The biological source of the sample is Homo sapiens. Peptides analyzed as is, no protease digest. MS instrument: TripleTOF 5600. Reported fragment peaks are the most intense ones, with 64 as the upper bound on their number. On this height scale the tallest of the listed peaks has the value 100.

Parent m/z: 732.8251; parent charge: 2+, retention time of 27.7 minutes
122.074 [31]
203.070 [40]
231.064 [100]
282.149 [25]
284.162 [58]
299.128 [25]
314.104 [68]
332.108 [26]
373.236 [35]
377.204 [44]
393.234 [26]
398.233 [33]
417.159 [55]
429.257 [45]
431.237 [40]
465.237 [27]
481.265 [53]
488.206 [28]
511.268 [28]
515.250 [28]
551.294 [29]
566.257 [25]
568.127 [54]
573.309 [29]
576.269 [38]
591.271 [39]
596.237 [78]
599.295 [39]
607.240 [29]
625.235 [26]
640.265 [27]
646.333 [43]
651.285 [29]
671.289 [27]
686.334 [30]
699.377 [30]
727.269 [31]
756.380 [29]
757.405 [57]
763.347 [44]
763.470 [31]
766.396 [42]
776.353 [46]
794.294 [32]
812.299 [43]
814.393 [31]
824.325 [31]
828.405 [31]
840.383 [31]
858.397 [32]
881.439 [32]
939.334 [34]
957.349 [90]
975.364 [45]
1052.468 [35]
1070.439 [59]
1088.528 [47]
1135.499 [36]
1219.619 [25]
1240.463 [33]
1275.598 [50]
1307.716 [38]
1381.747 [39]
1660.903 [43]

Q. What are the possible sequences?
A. DDTYTESYISTIG - 0.99

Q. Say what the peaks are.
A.
y4 377.204
b2 +DD 231.064
b3 +T 332.108
b5 +YT 596.237
b7 +ES 812.299
b8 +Y 975.364
b3-H2O 314.104
b7-H2O 794.294
b8-H2O 957.349
b9-H2O 1070.439
a2 203.070
int(YIST) 465.237

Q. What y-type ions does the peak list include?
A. y4.

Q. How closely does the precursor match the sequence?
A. +3.6 ppm, based on a calculated m/z of 732.8225.

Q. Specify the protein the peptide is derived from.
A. Ras-related protein Rab-1A (RAB1A, P62820), residues 33 to 45 (shared; other genes: 1).